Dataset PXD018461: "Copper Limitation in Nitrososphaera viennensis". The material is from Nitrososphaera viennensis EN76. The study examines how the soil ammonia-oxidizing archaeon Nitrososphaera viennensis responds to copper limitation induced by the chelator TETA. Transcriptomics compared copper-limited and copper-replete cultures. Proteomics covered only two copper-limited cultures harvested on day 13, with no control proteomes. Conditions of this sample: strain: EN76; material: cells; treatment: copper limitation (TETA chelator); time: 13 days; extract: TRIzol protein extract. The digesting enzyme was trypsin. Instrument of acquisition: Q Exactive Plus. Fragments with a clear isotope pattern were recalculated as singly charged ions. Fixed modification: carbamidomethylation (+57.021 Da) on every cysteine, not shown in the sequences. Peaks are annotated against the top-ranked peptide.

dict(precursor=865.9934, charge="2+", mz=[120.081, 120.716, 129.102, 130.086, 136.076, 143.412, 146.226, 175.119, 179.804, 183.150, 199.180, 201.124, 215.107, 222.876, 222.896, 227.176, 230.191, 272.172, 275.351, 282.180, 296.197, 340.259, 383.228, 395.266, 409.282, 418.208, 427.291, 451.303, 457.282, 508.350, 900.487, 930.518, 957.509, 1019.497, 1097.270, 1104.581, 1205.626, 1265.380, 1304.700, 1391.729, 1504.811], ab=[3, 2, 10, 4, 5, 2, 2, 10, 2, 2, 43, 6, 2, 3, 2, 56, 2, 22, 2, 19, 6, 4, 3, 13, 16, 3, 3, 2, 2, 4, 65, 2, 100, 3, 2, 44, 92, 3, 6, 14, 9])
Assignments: y10 = 957.509, y12 = 1205.626, y9 = 900.487, b2 = 227.176, y11 = 1104.581, a2 = 199.180, b4-18 = 409.282, y14 = 1391.729, y1 = 175.119, y15 = 1504.811, internal-LS = 201.124, y13 = 1304.700, b5-18 = 508.350, b3 = 340.259, b4 = 427.291, imm F = 120.081
Candidate: LILSVTFGPGQATGTLR
Estimated probability: 0.99
Molecular formula: C78H131N21O23
Theoretical neutral mass: 1729.9727 Da
Error: -0.2 ppm
Share of listed intensity explained: 80%
Bond coverage: 8 of 16
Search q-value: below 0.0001
Source protein: Uncharacterized protein (NVIE_000990, A0A060HFY0)
Position in protein: 139-155
Taxon: Nitrososphaera viennensis